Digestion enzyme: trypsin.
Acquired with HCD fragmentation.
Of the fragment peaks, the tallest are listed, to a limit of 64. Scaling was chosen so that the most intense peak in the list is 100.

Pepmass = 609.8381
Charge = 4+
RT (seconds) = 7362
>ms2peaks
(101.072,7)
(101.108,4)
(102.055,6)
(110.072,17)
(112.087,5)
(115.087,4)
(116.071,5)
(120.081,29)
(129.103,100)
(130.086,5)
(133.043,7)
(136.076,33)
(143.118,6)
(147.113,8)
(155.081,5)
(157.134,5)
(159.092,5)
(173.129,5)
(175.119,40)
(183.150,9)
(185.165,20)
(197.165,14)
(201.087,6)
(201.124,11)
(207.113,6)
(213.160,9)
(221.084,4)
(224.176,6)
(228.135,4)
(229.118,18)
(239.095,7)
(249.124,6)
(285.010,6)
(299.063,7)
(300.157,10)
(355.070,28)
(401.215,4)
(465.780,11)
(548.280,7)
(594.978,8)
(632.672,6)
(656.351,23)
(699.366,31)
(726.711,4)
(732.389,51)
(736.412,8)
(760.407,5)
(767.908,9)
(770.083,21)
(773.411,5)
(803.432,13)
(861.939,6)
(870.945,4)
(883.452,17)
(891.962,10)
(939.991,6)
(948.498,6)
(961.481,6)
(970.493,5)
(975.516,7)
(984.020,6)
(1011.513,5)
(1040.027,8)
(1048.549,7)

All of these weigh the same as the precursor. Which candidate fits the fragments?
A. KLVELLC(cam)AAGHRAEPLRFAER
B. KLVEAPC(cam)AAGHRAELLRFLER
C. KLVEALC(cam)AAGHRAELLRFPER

Answer: C
For the b and y ions, the match counts are 8 for A, 9 for B and 14 for C.

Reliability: 0.99
Peaks accounted for:
* 175.119 = y1
* 401.215 = y3
* 548.280 = y4
* 465.780 = y7++
* 891.962 = y15++
* 594.978 = y15+++
* 948.498 = y16++
* 632.672 = y16+++
* 984.020 = y17++
* 656.351 = y17+++
* 1048.549 = y18++
* 699.366 = y18+++
* 732.389 = y19+++
* 770.083 = y20+++
* 767.908 = y13-NH3++
* 803.432 = y14-NH3++
* 883.452 = y15-NH3++
* 939.991 = y16-NH3++
* 975.516 = y17-NH3++
* 1040.027 = y18-NH3++
* 224.176 = b2-H2O
* 101.108 = a1
* 185.165 = internal-LV-CO
* 201.087 = internal-EA
* 201.124 = internal-VE-CO
* 213.160 = internal-LV
* 229.118 = internal-VE
* 300.157 = internal-VEA
* 102.055 = immonium E
* 110.072 = immonium H
* 112.087 = immonium R-NH3
* 120.081 = immonium F
* 133.043 = immonium C(cam)